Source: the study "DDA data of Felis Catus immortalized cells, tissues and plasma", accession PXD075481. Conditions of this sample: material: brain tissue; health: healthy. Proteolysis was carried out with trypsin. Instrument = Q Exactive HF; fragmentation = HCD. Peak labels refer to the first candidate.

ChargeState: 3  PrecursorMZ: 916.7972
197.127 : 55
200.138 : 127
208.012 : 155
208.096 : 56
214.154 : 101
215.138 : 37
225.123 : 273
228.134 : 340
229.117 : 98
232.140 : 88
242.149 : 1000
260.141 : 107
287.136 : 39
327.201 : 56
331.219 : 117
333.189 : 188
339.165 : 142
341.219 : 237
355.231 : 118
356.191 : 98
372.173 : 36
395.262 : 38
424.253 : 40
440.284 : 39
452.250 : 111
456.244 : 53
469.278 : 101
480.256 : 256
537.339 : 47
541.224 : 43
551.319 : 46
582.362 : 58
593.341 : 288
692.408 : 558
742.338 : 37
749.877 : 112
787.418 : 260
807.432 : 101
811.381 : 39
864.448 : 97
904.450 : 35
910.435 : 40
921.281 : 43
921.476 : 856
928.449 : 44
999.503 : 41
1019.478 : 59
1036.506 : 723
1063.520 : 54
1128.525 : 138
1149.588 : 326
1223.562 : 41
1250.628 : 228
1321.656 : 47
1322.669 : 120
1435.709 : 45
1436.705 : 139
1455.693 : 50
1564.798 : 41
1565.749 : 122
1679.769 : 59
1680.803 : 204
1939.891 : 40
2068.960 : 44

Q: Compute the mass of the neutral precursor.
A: 2747.370 Da, found by subtracting 1.00728 from the m/z and multiplying the difference by 3.

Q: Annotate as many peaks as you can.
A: 232.14 y2, 333.19 y3, 480.26 y4, 593.34 y5, 692.41 y6, 807.43 y7, 864.45 y8, 921.48 y9, 1036.51 y10, 1149.59 y11, 1250.63 y12, 1321.66 y13, 1435.71 y14, 1679.77 y16, 904.45 y17^2, 242.15 b2, 355.23 b3, 469.28 b4, 582.36 b5, 749.88 b13^2, 1019.48 y10-NH3, 225.12 b2-NH3, 452.25 b4-NH3, 214.15 a2, 197.13 TL-H2O internal, 200.14 LN-CO internal, 215.14 TL internal, 228.13 LN internal, 229.12 VE internal, 260.14 MK internal, 287.14 NAT internal, 327.20 NLV internal, 341.22 LNL internal, 356.19 QLN internal, 440.28 LNLV internal, 456.24 NLVE internal

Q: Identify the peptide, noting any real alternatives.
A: LQLNLVEMKDENATLDGGDVLFTGR
Est. probability: 0.99

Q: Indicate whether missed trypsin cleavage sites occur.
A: Yes, 1; the enzyme did not cut after K9.